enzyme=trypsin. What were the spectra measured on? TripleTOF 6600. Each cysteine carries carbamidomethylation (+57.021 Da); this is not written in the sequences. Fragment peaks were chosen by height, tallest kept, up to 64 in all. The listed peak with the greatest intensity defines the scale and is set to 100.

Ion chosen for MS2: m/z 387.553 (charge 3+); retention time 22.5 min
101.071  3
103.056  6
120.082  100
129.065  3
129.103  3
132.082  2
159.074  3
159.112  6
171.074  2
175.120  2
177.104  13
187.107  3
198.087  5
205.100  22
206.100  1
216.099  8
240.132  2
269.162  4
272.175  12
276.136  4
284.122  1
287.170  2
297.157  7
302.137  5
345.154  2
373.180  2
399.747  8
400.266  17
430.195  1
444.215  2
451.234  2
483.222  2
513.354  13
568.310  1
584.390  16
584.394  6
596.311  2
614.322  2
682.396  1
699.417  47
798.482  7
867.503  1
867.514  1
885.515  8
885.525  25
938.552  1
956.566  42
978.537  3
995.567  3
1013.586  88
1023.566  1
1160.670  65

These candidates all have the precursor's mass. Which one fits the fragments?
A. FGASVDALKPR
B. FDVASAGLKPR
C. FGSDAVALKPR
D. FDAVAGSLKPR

Pick A, FGASVDALKPR.

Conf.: 99%
What each peak is:
120.08  Imm-F
159.11  int(SV-CO)
175.12  y1
177.10  a2
187.11  int(SV)
198.09  int(GAS-H2O)
205.10  b2
206.10  b2 13C
216.10  int(GAS)
272.18  y2
276.14  b3
302.14  int(SVD)
345.15  b4-H2O
399.75  y7 2+
400.27  y3
513.35  y4
584.39  y5
682.40  y6-NH3
699.42  y6
798.48  y7
867.50  y8-H2O
885.52  y8
938.55  y9-H2O
956.57  y9
995.57  y10-H2O
1013.59  y10